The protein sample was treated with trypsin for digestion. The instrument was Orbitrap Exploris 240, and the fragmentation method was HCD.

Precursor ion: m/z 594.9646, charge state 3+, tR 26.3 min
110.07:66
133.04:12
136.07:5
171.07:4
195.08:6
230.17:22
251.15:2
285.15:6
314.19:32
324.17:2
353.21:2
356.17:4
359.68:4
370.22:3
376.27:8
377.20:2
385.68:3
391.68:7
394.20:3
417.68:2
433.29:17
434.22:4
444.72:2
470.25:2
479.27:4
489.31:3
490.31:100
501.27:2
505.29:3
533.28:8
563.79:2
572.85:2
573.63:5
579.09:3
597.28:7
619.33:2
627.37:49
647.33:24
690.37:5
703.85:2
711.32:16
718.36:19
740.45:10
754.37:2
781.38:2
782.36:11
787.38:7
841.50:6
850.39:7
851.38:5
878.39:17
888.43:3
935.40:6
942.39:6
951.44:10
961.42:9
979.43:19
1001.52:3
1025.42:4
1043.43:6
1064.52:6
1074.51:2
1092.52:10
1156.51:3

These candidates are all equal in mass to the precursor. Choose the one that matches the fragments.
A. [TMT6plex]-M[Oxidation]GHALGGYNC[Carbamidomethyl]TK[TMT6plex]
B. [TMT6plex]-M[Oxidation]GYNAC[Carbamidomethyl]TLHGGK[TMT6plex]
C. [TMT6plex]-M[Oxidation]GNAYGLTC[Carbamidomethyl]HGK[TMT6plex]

(B)
For the b and y ions, the match counts are 4 for A, 18 for B and 8 for C.

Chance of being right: 99%
Peak annotations:
- y1, 376.27
- y2, 433.29
- y3, 490.31
- y4, 627.37
- y4++, 314.19
- y5, 740.45
- y6, 841.50
- y7, 1001.52
- y7++, 501.27
- y11++, 703.85
- b1, 377.20
- b2, 434.22
- b3, 597.28
- b4, 711.32
- b5, 782.36
- b6, 942.39
- b7, 1043.43
- b8, 1156.51
- b2-CH4SO, 370.22
- b3-CH4SO, 533.28
- b4-CH4SO, 647.33
- b5-CH4SO, 718.36
- b6-CH4SO, 878.39
- b7-CH4SO, 979.43
- b7-H2O, 1025.42
- b8-CH4SO, 1092.52
- a5, 754.37
- p-CH4SO+++, 573.63
- internal HG, 195.08
- internal LH, 251.15
- Imm-H, 110.07
- Imm-C(cam), 133.04
- Imm-Y, 136.07
- cleaved tag, 230.17